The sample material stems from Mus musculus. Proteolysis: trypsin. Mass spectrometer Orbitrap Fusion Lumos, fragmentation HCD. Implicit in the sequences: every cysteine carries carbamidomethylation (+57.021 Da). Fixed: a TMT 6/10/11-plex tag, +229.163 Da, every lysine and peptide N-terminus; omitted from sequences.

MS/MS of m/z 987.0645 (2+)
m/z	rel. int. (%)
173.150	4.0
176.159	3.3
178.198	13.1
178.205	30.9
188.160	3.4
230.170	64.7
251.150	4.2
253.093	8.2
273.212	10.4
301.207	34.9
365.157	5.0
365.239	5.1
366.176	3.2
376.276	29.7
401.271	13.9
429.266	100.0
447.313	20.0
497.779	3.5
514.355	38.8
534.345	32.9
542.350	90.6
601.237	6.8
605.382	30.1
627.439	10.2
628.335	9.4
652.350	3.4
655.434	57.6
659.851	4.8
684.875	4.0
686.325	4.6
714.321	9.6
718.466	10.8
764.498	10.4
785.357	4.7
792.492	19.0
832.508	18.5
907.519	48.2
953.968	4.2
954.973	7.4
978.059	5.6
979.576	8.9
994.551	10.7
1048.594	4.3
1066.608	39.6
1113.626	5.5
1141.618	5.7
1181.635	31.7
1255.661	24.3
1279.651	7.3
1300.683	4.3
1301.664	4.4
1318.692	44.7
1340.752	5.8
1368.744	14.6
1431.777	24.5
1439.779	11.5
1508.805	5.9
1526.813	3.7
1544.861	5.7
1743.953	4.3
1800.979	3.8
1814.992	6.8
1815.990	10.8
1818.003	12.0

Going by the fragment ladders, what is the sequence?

At charge 2+, a precursor m/z of 987.0645 gives a neutral mass of 1972.114 Da.

From the C-terminus, the y series, with water plus one proton (19.018) as its origin:
y1 376.276: +357.258 = K(+229.16)
y2 447.313: +71.037 = A
y3 534.345: +87.032 = S
y4 605.382: +71.037 = A
y5 718.466: +113.084 = L/I
y6 832.508: +114.042 = N
y7 979.576: +147.068 = F
y8 1066.608: +87.032 = S
y9 1181.635: +115.027 = D
y10 1318.692: +137.057 = H
y11 1431.777: +113.085 = L/I
y12 1544.861: +113.084 = L/I
Beyond the last y ion, up to the whole peptide (MH+): 428.26 = tentatively A + Q, after taking off the terminal +229.16, order unknown

For the b series, read from the N-terminus and start from a proton (1.007):
b1 301.207: +300.200 = A with the terminal +229.16
b2 429.266: +128.059 = Q
b3 542.350: +113.084 = L/I
b4 655.434: +113.084 = L/I
b5 792.492: +137.058 = H
b6 907.519: +115.027 = D
b7 994.551: +87.032 = S
b8 1141.618: +147.067 = F
b9 1255.661: +114.043 = N
b10 1368.744: +113.083 = L/I
b11 1439.779: +71.035 = A
b12 1526.813: +87.034 = S
Remainder from the last b ion to MH+ minus water: 428.30 = tentatively A + K(+229.16), order unknown

Result: AQIIHDSFNLASAK, 1972.115 Da (calculated). These steps cannot tell L from I.

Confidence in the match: 99%
Marked peaks: 230.170 = tag ion; 251.150 = int. IH; 253.093 = int. HD; 273.212 = a1; 301.207 = b1; 366.176 = int. IHD; 376.276 = y1; 401.271 = a2; 429.266 = b2; 447.313 = y2; 497.779 = b7^2+; 514.355 = a3; 534.345 = y3; 542.350 = b3; 605.382 = y4; 627.439 = a4; 628.335 = b9^2+; 655.434 = b4; 659.851 = y10^2+; 684.875 = b10^2+; 718.466 = y5; 764.498 = a5; 792.492 = b5; 832.508 = y6; 907.519 = b6; 978.059 = prec-18^2+; 979.576 = y7; 994.551 = b7; 1048.594 = y8-18; 1066.608 = y8; 1113.626 = a8; 1141.618 = b8; 1181.635 = y9; 1255.661 = b9; 1300.683 = y10-18; 1301.664 = y10-17; 1318.692 = y10; 1340.752 = a10; 1368.744 = b10; 1431.777 = y11; 1439.779 = b11; 1508.805 = b12-18; 1526.813 = b12; 1544.861 = y12